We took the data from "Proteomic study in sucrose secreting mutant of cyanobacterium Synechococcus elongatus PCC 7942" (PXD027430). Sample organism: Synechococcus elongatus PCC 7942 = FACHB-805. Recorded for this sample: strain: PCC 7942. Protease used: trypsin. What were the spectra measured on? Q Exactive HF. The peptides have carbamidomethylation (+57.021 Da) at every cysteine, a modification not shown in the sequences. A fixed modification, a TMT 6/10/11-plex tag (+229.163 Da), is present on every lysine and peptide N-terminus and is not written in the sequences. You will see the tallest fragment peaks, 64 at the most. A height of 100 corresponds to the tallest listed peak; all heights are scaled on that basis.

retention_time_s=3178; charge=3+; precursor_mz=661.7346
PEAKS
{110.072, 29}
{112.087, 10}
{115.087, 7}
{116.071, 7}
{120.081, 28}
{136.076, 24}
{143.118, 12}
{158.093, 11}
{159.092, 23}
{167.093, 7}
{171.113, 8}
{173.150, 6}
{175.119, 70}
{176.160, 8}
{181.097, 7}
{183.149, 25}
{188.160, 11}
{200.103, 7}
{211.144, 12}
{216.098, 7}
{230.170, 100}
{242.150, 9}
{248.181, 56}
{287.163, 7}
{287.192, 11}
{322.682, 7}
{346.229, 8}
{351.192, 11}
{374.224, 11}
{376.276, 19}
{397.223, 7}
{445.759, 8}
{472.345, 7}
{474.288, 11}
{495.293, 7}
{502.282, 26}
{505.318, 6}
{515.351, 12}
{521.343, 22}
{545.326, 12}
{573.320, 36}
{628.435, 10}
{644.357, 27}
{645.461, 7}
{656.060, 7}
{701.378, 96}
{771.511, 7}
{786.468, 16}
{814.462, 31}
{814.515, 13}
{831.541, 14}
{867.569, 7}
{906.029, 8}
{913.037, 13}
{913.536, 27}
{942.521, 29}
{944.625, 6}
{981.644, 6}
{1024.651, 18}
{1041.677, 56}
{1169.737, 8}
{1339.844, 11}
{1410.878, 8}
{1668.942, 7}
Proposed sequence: GSQAAGLQPIWLKR
Reliability: firm, 99%
Calculated mass: 1982.1831 Da
Matched intensity: 71%
Bond coverage: 12 of 13
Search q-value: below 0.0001
Precursor neutral mass: 1982.182 Da
Order taken from the database: L12-K13
Matched peaks: 175.119 [y1 +R]; 645.461 [y3 +LK]; 831.541 [y4 +W]; 944.625 [y5 +I]; 1041.677 [y6 +P]; 521.343 [y6++]; 1169.737 [y7 +Q]; 1339.844 [y9 +GL]; 1410.878 [y10 +A]; 287.192 [b1 +G]; 374.224 [b2 +S]; 502.282 [b3 +Q]; 573.320 [b4 +A]; 644.357 [b5 +A]; 701.378 [b6 +G]; 814.462 [b7 +L]; 942.521 [b8 +Q]; 158.093 [y1-NH3]; 515.351 [y2-NH3]; 628.435 [y3-NH3]; 814.515 [y4-NH3]; 1024.651 [y6-NH3]; 346.229 [a2]; 474.288 [a3]; 545.326 [a4]; 786.468 [a7]; 656.060 [precursor-NH3+++]; 143.118 [int GL-CO]; 171.113 [int GL]; 183.149 [int PI-CO]; 200.103 [int QA]; 211.144 [int PI]; 216.098 [int SQ]; 242.150 [int LQ]; 397.223 [int PIW]; 867.569 [int PIWLK]; 112.087 [imm R-NH3]; 159.092 [imm W]; 230.170 [cleaved tag]